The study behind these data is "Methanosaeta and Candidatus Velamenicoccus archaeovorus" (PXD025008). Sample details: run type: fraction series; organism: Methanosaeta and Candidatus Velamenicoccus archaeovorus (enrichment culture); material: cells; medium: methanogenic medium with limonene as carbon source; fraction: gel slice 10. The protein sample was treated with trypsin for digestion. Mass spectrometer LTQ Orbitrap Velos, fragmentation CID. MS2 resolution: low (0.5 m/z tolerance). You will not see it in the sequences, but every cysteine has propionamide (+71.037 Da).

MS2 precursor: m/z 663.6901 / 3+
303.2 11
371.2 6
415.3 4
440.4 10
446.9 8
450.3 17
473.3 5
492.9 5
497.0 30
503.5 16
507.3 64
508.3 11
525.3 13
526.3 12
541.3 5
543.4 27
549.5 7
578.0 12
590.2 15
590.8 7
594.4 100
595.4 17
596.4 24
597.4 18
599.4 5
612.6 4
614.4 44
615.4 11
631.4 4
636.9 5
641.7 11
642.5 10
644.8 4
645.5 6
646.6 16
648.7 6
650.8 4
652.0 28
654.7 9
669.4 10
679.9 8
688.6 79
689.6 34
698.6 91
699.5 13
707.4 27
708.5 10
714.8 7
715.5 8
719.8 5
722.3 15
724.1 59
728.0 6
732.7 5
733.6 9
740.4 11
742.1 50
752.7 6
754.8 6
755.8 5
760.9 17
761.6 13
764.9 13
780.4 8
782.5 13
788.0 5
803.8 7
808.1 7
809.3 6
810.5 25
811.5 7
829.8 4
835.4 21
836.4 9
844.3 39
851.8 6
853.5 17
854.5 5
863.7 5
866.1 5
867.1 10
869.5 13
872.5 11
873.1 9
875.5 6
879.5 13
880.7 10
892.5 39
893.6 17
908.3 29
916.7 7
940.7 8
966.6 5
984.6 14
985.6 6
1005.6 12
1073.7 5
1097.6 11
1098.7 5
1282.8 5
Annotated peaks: y6 594.4, b13 2+ 698.6, y13 2+ 688.6, y5 507.3, y14 2+ 724.1, b14 2+ 742.1, b6 614.4, y9 892.5, b16 2+ 844.3, b18 2+ 908.3, y7 707.4, b5 543.4, b8 810.5, b6-H2O 596.4, y6 M+1 595.4, y9 M+1 893.6, y4 450.3, y10 2+ 503.5, y11 2+ 590.2, b9 984.6, a8 782.5, b5-H2O 525.3, b15-H2O 2+ 761.6, y10 1005.6, b11 2+ 578.0, b10 1097.6, b6 M+1 615.4, b17 2+ 872.5, y5 M+1 508.3, y3 303.2, y7 M+1 708.5, y9 2+ 446.9, y15 2+ 780.4, b8 M+1 811.5, b10 2+ 549.5, y9-NH3 875.5, b9 M+1 985.6, b9-H2O 966.6, b12 1282.8, b9 2+ 492.9, b10 M+1 1098.7
Candidate: QTSLIAPVCIGQISGFGAR (almost certain)
Modified residues: only the fixed ones | Monoisotopic mass: 1988.0513 Da | Precursor mass error: -1.4 ppm | Matched intensity: 64% | Backbone bonds with an ion: 14 of 18 | Precursor neutral mass: 1988.048 Da | Residues whose order the peaks leave open: Q1-L4, P7-V8